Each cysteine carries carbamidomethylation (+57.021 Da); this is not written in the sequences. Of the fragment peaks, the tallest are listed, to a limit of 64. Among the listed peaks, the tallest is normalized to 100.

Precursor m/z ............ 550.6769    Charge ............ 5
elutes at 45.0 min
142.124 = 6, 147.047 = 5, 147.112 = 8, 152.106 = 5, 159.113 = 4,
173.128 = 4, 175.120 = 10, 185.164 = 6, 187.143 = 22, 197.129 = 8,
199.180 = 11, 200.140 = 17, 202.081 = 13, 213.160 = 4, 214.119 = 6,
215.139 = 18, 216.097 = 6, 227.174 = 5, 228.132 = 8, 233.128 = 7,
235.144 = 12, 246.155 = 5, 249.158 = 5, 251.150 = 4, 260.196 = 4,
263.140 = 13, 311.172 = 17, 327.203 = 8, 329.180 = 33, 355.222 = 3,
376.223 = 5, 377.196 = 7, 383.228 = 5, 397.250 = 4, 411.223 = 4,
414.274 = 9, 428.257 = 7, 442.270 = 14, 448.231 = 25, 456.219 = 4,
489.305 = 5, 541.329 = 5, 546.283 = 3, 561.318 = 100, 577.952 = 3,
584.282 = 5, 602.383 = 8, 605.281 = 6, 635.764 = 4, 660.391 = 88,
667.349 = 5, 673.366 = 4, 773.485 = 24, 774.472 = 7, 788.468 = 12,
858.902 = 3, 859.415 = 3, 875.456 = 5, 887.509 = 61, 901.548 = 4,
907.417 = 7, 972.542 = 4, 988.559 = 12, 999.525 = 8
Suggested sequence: VYLLTTSSAPYCM[Oxidation]HHSLVEFHLK
Certainty: 90%
Mods: oxidation on M13
Elemental formula: C125H189N31O35S2
Source protein: Phospholipase A1 member A (PLA1A, Q53H76)
Position in protein: 326-348
Measured neutral mass: 2748.348 Da
Order taken from the database: V1-Y2, T5-A9, Y11-H15, S16-V18, E19-F20
Assigned peaks: {"147.112": "y1", "260.196": "y2", "397.250": "y3", "673.366": "y5", "972.542": "y8", "858.902": "y13++", "907.417": "y14++", "605.281": "y14+++", "263.140": "b2", "376.223": "b3", "489.305": "b4", "235.144": "a2"}

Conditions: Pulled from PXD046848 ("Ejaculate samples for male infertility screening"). Organism(s): Homo sapiens. The study compares the proteome of whole ejaculate with the proteomes of seminal plasma and spermatozoa separated from the same ejaculate. The aim is to judge whether ejaculate can serve as a simple specimen for protein markers of male fertility. Semen came from three healthy normozoospermic fertile donors; each fraction was measured by label-free shotgun proteomics with technical replicate injections. The sample: material: seminal plasma; clinical group: healthy normozoospermic fertile. The digest was prepared with trypsin. The measurements were made on Q Exactive HF.